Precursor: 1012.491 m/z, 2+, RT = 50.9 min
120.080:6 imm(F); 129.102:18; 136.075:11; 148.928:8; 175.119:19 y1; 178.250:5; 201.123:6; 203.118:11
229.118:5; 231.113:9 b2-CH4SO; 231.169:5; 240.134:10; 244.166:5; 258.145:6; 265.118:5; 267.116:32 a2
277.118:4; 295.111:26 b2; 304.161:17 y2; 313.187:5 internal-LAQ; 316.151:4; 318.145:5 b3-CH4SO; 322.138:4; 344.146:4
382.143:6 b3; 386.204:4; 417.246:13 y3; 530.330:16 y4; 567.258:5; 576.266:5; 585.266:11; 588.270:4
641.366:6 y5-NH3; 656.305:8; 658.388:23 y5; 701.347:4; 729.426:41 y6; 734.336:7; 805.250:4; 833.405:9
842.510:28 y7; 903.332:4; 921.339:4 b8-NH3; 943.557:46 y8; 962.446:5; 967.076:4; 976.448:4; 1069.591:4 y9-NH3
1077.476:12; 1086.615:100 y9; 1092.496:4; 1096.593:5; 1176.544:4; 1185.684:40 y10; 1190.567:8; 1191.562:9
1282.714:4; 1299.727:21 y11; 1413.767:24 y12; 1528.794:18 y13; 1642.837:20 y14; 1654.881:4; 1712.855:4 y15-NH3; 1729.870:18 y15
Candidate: M[+15.9949]FSNDNNVE[+14.0157]TLAQLIER 0.45 / M[+15.9949]FSNDNNVE[+14.0157]TLAQIIER 0.45
These differ only by I and L, which have the same mass.
Precursor neutral mass: 2022.967 Da

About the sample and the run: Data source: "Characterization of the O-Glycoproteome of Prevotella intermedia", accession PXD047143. organism=Prevotella intermedia ATCC 25611 = DSM 20706. The sample: strain: ATCC 25611. The sample was digested using trypsin. The mass spectrometer used for acquisition was Orbitrap Fusion Lumos.